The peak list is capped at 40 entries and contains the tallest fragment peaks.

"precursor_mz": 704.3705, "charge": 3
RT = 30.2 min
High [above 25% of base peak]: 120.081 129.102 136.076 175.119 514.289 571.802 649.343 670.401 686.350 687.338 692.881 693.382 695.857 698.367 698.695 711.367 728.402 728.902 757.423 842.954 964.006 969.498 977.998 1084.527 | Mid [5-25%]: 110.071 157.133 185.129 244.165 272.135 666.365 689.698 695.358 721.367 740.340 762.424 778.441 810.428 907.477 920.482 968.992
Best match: RDVISVSPDDTFLTAYRR - 90%
Modified residues: none | Formula: C92H147N27O30 | Calculated mass: 2110.0807 Da | Intensity explained: 55% | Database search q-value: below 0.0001 | Protein's organism: Akkermansia muciniphila | Observed mass: 2110.090 Da
Annotated peaks:
mz,ion
120.081,immonium F
136.076,immonium Y
175.119,y(1)+
272.135,b(2)+
514.289,y(8)++
571.802,y(9)++
649.343,y(5)-NH3+
666.365,y(5)+
698.367,parent-H2O+++
698.695,parent-NH3+++
721.367,y(12)++
757.423,b(7)+
762.424,y(6)-NH3+
920.482,y(16)++
968.992,b(17)++
969.498,b(9)+
977.998,y(17)++
1084.527,b(10)+

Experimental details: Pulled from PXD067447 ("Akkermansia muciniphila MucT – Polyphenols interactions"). The analysed material came from Akkermansia muciniphila ATCC BAA-835. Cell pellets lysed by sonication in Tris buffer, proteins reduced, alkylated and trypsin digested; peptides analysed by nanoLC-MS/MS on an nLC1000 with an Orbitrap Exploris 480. Conditions of this sample: strain: MucT (ATCC BAA-835); material: cells; medium: basal medium; treatment: vehicle control; time: 12 h. Protease: trypsin. These are HCD spectra acquired on Orbitrap Exploris 480.